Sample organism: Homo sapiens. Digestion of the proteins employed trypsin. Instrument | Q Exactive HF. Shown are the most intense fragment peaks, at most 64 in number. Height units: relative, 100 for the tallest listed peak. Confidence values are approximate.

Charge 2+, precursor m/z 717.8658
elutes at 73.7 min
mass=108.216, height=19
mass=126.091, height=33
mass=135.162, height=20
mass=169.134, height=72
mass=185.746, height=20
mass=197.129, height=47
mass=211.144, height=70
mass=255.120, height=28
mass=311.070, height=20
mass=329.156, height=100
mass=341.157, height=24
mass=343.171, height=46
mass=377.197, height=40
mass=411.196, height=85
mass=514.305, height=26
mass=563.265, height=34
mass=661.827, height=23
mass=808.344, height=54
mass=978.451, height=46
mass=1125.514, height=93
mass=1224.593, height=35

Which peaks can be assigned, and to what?
377.197,y3 +AMR
563.265,y5 +AD
808.344,y7 +NM
978.451,y8 +K[+42.0106]
1125.514,y9 +F
1224.593,y10 +V
211.144,b2 +IP
514.305,int(PVFK[+42.0106])
126.091,imm(K(ac)-NH3)

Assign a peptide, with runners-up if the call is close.
IPVFK[+42.0106]NMADAMR
Est. probability: 0.99
Could also be: -